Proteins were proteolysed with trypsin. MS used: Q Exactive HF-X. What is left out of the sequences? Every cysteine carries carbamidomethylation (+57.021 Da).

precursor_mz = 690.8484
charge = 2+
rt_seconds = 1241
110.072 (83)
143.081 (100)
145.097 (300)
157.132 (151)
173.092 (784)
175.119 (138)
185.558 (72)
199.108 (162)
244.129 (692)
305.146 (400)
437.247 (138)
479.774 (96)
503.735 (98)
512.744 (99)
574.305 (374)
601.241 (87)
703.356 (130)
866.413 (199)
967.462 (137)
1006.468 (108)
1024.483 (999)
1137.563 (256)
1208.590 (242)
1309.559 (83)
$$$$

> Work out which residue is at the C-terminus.
R (arginine).

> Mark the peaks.
- 110.072: imm. H
- 143.081: internal AA
- 145.097: a2
- 173.092: b2
- 175.119: y1
- 244.129: b3
- 437.247: y3
- 503.735: y8-H2O^2
- 512.744: y8^2
- 574.305: y4
- 703.356: y5
- 866.413: y6
- 967.462: y7
- 1006.468: y8-H2O
- 1024.483: y8
- 1137.563: y9
- 1208.590: y10

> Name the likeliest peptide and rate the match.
{"TAALGTYEHYVR": "secure, 99%"}

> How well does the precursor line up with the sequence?
Theory gives m/z 690.8490; the error is then -0.8 ppm.

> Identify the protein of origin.
Apolipoprotein A-II (A0AAQ4Q1C4, Gasterosteus aculeatus), residues 165 to 176.